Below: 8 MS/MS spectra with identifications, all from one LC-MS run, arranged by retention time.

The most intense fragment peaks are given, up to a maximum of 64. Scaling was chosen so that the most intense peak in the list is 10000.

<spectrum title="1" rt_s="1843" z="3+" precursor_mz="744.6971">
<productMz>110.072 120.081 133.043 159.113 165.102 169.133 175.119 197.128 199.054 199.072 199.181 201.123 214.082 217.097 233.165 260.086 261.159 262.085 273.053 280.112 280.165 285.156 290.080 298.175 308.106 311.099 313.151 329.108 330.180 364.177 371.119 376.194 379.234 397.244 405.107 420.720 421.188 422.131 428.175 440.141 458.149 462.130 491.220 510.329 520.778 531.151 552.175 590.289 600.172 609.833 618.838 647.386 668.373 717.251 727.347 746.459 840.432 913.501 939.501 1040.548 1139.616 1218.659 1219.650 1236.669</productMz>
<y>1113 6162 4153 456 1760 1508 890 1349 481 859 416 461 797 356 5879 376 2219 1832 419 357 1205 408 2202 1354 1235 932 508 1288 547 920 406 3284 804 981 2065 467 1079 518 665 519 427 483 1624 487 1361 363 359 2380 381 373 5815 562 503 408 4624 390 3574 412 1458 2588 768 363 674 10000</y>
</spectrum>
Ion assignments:
* 110.072 = immonium H
* 120.081 = immonium F
* 133.043 = immonium C(cam)
* 169.133 = int VP-28
* 175.119 = y(1)
* 197.128 = int VP
* 201.123 = int VT
* 233.165 = a(2)
* 260.086 = int DGS
* 261.159 = b(2)
* 262.085 = int C(+57.02)E-28
* 280.112 = int FC(+57.02)-28
* 280.165 = int PVT-18
* 290.080 = int C(+57.02)E
* 298.175 = int PVT
* 308.106 = int FC(+57.02)
* 364.177 = y(6)^2+
* 376.194 = y(3)
* 397.244 = int VPVT
* 405.107 = int C(+57.02)ED
* 420.720 = y(7)^2+
* 421.188 = b(3)
* 462.130 = int C(+57.02)EDG
* 491.220 = y(4)
* 510.329 = int PVTVL
* 520.778 = y(9)^2+
* 552.175 = int FC(+57.02)ED
* 590.289 = y(5)
* 609.833 = y(11)-18^2+
* 618.838 = y(11)^2+
* 647.386 = int PVTVLH
* 668.373 = y(12)^2+
* 727.347 = y(6)
* 840.432 = y(7)
* 939.501 = y(8)
* 1040.548 = y(9)
* 1139.616 = y(10)
* 1218.659 = y(11)-18
* 1219.650 = y(11)-17
* 1236.669 = y(11)
Ranked matches:
#1 IFC(+57.02)EDGSSVPVTVLHVDSNR at M+1 (99%)
PTMs: carbamidomethylation on C3; Explained intensity: 84%; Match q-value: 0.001; From protein: Large ribosomal subunit protein uL3 (rplC, A0A177P0J0); Order not fixed by the main ion series: I1-F2, E4-S8, S18-N19

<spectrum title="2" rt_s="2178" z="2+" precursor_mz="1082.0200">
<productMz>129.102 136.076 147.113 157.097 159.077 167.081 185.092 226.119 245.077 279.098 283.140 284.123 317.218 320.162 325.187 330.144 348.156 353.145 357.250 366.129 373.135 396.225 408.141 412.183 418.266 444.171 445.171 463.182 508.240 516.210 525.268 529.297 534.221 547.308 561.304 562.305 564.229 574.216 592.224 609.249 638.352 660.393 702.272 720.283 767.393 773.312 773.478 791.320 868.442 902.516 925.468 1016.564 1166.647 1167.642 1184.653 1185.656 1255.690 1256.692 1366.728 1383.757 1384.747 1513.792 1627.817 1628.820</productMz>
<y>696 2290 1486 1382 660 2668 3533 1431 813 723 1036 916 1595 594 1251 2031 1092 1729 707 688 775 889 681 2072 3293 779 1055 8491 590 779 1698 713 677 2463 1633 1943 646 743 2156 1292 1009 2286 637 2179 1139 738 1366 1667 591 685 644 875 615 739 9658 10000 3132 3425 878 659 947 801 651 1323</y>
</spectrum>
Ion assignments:
* 129.102 = y(1)-18
* 136.076 = immonium Y
* 147.113 = y(1)
* 159.077 = a(2)
* 283.140 = int PAN
* 284.123 = b(3)
* 317.218 = y(3)
* 330.144 = int PSY-18
* 348.156 = int PSY
* 353.145 = b(4)-18
* 366.129 = int SYD
* 373.135 = int DEQ
* 408.141 = int YDE
* 412.183 = int PANE
* 418.266 = y(4)
* 444.171 = int DEQA
* 463.182 = int PSYD
* 516.210 = b(5)-18
* 525.268 = int PANEL
* 529.297 = y(5)-18
* 534.221 = b(5)
* 547.308 = y(5)
* 592.224 = int PSYDE
* 638.352 = int PANELL
* 660.393 = y(6)
* 720.283 = int PSYDEQ
* 773.478 = y(7)
* 902.516 = y(8)
* 1016.564 = y(9)
* 1166.647 = y(11)-18
* 1167.642 = y(11)-18 isotope
* 1184.653 = y(11)
* 1185.656 = y(11) isotope
* 1255.690 = y(12)
* 1256.692 = y(12) isotope
* 1366.728 = y(13)-17
* 1383.757 = y(13)
* 1627.817 = y(15)
* 1628.820 = y(15) isotope
Ranked matches:
#1 DAPSYDEQAPANELLETGIK at M+2 (99%)
PTMs: none; Explained intensity: 73%; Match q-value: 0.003; Order not fixed by the main ion series: D1-P3, S4-Y5, D6-E7, P10-A11, G18-I19

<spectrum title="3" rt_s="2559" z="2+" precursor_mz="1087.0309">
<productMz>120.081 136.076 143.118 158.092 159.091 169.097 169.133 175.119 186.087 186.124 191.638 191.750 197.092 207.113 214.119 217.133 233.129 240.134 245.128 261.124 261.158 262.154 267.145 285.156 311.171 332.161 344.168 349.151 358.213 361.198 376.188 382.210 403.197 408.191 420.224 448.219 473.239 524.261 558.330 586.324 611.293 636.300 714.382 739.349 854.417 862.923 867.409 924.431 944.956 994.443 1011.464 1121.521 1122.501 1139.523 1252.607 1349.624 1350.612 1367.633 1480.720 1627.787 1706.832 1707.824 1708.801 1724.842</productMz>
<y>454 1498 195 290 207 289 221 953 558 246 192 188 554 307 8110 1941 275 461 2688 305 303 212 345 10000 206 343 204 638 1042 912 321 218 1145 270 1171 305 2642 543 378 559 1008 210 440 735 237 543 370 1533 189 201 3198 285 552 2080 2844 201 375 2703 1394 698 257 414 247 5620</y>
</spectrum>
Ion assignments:
* 120.081 = immonium F
* 136.076 = immonium Y
* 158.092 = y(1)-17
* 159.091 = immonium W
* 175.119 = y(1)
* 186.087 = int NA
* 186.124 = a(2)
* 197.092 = b(2)-17
* 214.119 = b(2)
* 217.133 = int PF-28
* 233.129 = int YP-28
* 245.128 = int PF
* 261.124 = int YP
* 261.158 = int FL
* 267.145 = b(3)-18
* 285.156 = b(3)
* 332.161 = int AYP
* 344.168 = y(2)-17
* 349.151 = int NAY
* 358.213 = int PFL
* 361.198 = y(2)
* 376.188 = int FLD
* 408.191 = int YPF
* 420.224 = a(4)
* 448.219 = b(4)
* 473.239 = int PFLD
* 524.261 = y(3)
* 586.324 = int PFLDL
* 611.293 = y(4)
* 714.382 = int PFLDLQ
* 739.349 = y(5)
* 854.417 = y(14)-17^2+
* 862.923 = y(14)^2+
* 867.409 = y(6)
* 924.431 = y(7)
* 994.443 = y(8)-17
* 1011.464 = y(8)
* 1121.521 = y(9)-18
* 1122.501 = y(9)-17
* 1139.523 = y(9)
* 1252.607 = y(10)
* 1349.624 = y(11)-18
* 1350.612 = y(11)-17
* 1367.633 = y(11)
* 1480.720 = y(12)
* 1627.787 = y(13)
* 1706.832 = y(14)-18
* 1707.824 = y(14)-17
* 1724.842 = y(14)
Ranked matches:
#1 VNAYPFLDLQSGQQSYWR at M+1 (99%)
PTMs: none; Explained intensity: 93%; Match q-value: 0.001; Order not fixed by the main ion series: V1-N2

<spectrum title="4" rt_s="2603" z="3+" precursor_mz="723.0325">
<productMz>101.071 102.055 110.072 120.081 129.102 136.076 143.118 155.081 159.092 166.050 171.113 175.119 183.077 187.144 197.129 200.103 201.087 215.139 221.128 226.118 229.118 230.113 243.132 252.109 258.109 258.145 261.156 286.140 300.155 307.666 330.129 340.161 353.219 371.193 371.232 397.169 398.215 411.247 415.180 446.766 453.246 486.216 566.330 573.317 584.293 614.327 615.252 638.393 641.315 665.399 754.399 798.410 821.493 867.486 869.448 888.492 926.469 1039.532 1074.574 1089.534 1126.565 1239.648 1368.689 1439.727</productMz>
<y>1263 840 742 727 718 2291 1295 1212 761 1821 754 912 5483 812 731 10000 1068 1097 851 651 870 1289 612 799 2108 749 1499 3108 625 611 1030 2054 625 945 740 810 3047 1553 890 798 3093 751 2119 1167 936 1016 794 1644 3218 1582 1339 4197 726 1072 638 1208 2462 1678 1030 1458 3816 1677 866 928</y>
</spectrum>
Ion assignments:
* 101.071 = immonium Q
* 102.055 = immonium E
* 110.072 = immonium H
* 129.102 = y(1)-18
* 143.118 = int GI-28
* 159.092 = immonium W
* 171.113 = int GI
* 183.077 = b(2)-17
* 200.103 = b(2)
* 201.087 = int EA
* 215.139 = int IE-28
* 229.118 = int ID
* 243.132 = int IE
* 252.109 = int HN
* 258.145 = int ISG
* 261.156 = y(2)
* 286.140 = int IDG
* 300.155 = int GIE
* 330.129 = int EAE
* 371.193 = int GIEA
* 398.215 = y(3)
* 415.180 = int DGIE
* 584.293 = y(4)
* 641.315 = y(5)
* 754.399 = y(6)
* 867.486 = y(7)
* 1039.532 = y(9)
* 1126.565 = y(10)
* 1239.648 = y(11)
* 1368.689 = y(12)
* 1439.727 = y(13)
Ranked matches:
#1 AQIDGIEAEISGDLLGWHNK at M+1 (99%)
PTMs: none; Explained intensity: 55%; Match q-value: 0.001; Order not fixed by the main ion series: A1-Q2, I3-E7, G12-D13, N19-K20

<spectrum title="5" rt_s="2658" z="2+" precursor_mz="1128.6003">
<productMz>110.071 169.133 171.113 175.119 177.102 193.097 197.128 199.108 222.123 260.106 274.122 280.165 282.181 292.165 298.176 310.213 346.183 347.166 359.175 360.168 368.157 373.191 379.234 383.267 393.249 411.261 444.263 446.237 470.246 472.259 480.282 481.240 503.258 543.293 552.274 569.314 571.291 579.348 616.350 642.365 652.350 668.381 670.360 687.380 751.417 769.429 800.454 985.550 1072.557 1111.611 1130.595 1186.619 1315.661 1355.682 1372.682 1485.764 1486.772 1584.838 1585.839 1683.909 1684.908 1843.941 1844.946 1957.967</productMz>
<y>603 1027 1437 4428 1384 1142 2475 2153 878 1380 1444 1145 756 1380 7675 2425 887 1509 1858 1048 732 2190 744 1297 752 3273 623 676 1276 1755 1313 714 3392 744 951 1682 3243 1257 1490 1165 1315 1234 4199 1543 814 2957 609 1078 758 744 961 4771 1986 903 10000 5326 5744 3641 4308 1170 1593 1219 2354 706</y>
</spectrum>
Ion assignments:
* 169.133 = int PV-28
* 171.113 = a(2)
* 175.119 = y(1)
* 197.128 = int PV
* 199.108 = b(2)
* 260.106 = int C(+57.02)V
* 274.122 = int IC(+57.02)
* 280.165 = b(3)-18
* 298.176 = b(3)
* 310.213 = int PVI
* 347.166 = y(3)
* 359.175 = int C(+57.02)VV
* 373.191 = int VIC(+57.02)
* 383.267 = a(4)
* 393.249 = b(4)-18
* 411.261 = b(4)
* 446.237 = y(4)
* 470.246 = int PVIC(+57.02)
* 472.259 = int VIC(+57.02)V
* 503.258 = y(5)
* 543.293 = a(5)
* 569.314 = int PVIC(+57.02)V
* 571.291 = b(5)
* 642.365 = a(6)
* 652.350 = b(6)-18
* 668.381 = int PVIC(+57.02)VV
* 670.360 = b(6)
* 687.380 = y(7)
* 751.417 = b(7)-18
* 769.429 = b(7)
* 985.550 = y(11)
* 1186.619 = y(14)
* 1315.661 = y(15)
* 1372.682 = y(16)
* 1485.764 = y(17)
* 1486.772 = y(17) isotope
* 1584.838 = y(18)
* 1585.839 = y(18) isotope
* 1683.909 = y(19)
* 1684.908 = y(19) isotope
* 1843.941 = y(20)
* 1844.946 = y(20) isotope
Ranked matches:
#1 TPVIC(+57.02)VVIGEGGSGGALAIGVGDR at M+2 (99%)
PTMs: carbamidomethylation on C5; Explained intensity: 84%; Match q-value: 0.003; From protein: Acetyl-coenzyme A carboxylase carboxyl transferase subunit alpha (accA, A0A177NT52); Order not fixed by the main ion series: T1-P2, G11-S13, G14-L17, A18-I19, G22-D23

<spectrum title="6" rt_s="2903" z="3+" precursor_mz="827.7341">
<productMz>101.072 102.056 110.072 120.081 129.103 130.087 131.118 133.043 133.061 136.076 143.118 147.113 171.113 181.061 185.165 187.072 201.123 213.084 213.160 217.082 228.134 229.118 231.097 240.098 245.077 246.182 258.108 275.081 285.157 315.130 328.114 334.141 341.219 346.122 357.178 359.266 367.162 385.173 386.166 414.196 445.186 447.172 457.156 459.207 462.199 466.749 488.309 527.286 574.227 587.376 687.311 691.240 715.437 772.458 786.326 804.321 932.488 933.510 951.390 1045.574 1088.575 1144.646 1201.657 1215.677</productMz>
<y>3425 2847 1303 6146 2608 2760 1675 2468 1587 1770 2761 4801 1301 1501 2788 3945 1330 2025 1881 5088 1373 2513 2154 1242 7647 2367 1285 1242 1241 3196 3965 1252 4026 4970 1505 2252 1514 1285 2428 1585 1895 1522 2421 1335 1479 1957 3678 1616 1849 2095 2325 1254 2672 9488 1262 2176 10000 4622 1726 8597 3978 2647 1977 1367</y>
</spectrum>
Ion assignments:
* 101.072 = immonium Q
* 102.056 = immonium E
* 120.081 = immonium F
* 129.103 = y(1)-18
* 130.087 = y(1)-17
* 133.043 = immonium C(cam)
* 143.118 = int AV-28
* 147.113 = y(1)
* 171.113 = int AV
* 185.165 = int VL-28
* 187.072 = int GE
* 201.123 = int DL-28
* 213.160 = int VL
* 217.082 = a(2)
* 228.134 = int GAV
* 229.118 = int DL
* 231.097 = int ET
* 240.098 = int EQ-18
* 245.077 = b(2)
* 246.182 = y(2)
* 258.108 = int EQ
* 275.081 = int C(+57.02)GG
* 285.157 = int GGAV
* 315.130 = int GEQ
* 328.114 = b(3)-18
* 334.141 = int FGE
* 346.122 = b(3)
* 357.178 = int GAVE
* 359.266 = y(3)
* 386.166 = int GEQA
* 447.172 = int TETD
* 457.156 = b(4)-18
* 459.207 = int ETDL
* 462.199 = int FGEQ
* 466.749 = y(9)^2+
* 488.309 = y(4)
* 587.376 = y(5)
* 691.240 = b(6)
* 715.437 = y(7)
* 772.458 = y(8)
* 804.321 = b(7)
* 932.488 = y(9)
* 951.390 = b(8)
* 1045.574 = y(10)
* 1144.646 = y(11)
* 1215.677 = y(12)
Ranked matches:
#1 DETETDLFGEQAVLC(+57.02)GGAVELVK at M+1 (99%)
PTMs: carbamidomethylation on C15; Explained intensity: 79%; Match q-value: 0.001; Order not fixed by the main ion series: D1-E2, E4-D6, G9-Q11, G17-A18

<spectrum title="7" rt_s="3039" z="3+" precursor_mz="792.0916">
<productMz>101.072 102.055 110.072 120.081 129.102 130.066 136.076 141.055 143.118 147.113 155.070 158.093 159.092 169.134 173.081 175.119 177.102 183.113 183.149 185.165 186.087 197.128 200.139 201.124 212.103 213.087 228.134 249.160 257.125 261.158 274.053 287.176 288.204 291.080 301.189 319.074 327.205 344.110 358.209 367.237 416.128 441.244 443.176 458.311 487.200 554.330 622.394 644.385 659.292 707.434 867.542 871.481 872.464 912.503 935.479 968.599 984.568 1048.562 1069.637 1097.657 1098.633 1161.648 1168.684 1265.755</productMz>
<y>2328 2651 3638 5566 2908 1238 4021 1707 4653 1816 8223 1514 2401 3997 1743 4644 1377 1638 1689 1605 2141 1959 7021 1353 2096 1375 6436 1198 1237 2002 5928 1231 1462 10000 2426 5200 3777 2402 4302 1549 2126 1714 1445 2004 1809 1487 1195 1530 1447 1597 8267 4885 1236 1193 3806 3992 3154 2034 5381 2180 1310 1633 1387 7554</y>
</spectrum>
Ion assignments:
* 101.072 = immonium Q
* 102.055 = immonium E
* 158.093 = y(1)-17
* 159.092 = immonium W
* 175.119 = y(1)
* 200.139 = a(2)
* 228.134 = b(2)
* 288.204 = y(2)
* 327.205 = b(3)
* 441.244 = b(4)
* 458.311 = y(4)
* 554.330 = b(5)
* 644.385 = y(5)
* 871.481 = y(8)-64
* 935.479 = y(8)
* 984.568 = y(9)-64
* 1048.562 = y(9)
* 1161.648 = y(10)
Ranked matches:
#1 NIVNISSEQNILLGM(+15.99)SWGLLR at M+1 (98%)
PTMs: oxidation on M15; Explained intensity: 29%; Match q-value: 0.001; From protein: Exosortase (A1507_03605, A0A177N072); Order not fixed by the main ion series: N1-I2, S6-I11, G14-S16, G18-L19

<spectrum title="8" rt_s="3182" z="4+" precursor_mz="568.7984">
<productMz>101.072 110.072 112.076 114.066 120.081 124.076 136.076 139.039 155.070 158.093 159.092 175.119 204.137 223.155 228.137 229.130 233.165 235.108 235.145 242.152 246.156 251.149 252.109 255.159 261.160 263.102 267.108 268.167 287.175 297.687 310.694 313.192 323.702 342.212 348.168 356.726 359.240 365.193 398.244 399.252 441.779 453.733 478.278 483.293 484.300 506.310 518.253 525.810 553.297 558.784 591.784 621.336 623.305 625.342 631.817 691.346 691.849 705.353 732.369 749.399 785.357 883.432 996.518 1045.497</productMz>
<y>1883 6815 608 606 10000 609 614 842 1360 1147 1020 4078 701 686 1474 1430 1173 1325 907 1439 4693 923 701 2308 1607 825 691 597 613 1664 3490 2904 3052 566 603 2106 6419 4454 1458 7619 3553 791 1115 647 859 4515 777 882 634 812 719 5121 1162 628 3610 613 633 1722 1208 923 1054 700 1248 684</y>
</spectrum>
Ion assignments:
* 101.072 = immonium Q
* 110.072 = immonium H
* 120.081 = immonium F
* 158.093 = y(1)-17
* 175.119 = y(1)
* 223.155 = int HI-28
* 228.137 = b(2)
* 229.130 = y(2)-17
* 233.165 = int IF-28
* 235.108 = int DF-28
* 242.152 = int LQ
* 246.156 = y(2)
* 251.149 = int HI
* 252.109 = int NH
* 261.160 = int IF
* 263.102 = int DF
* 267.108 = int HE
* 342.212 = y(3)-17
* 348.168 = b(3)-17
* 359.240 = y(3)
* 365.193 = b(3)
* 478.278 = b(4)
* 506.310 = y(4)
* 558.784 = b(10)-17^2+
* 621.336 = y(5)
* 623.305 = b(11)-17^2+
* 625.342 = b(5)
* 631.817 = b(11)^2+
* 705.353 = b(12)^2+
* 732.369 = y(6)-17
* 749.399 = y(6)
* 996.518 = b(9)
Ranked matches:
#1 INHIFNSGLHEFLQDFIAR at M+1 (99%)
PTMs: none; Explained intensity: 62%; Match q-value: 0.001; Order not fixed by the main ion series: I1-N2, N6-L9, H10-E11

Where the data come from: This one is from Methylomonas sp. The study asks why a single-point mutation (L219M) in alanyl-tRNA synthetase raises lactate tolerance in the methanotroph Methylomonas sp. DH-1. Whole-cell proteomes of strains carrying wild-type AlaRS or AlaRS L219M were compared under normal growth and lactate stress. Experimental condition: strain: DH-1; material: cells; medium: nitrate mineral salts medium with 20% methane. Proteolysis: trypsin. Which instrument and fragmentation? Q Exactive Plus and HCD.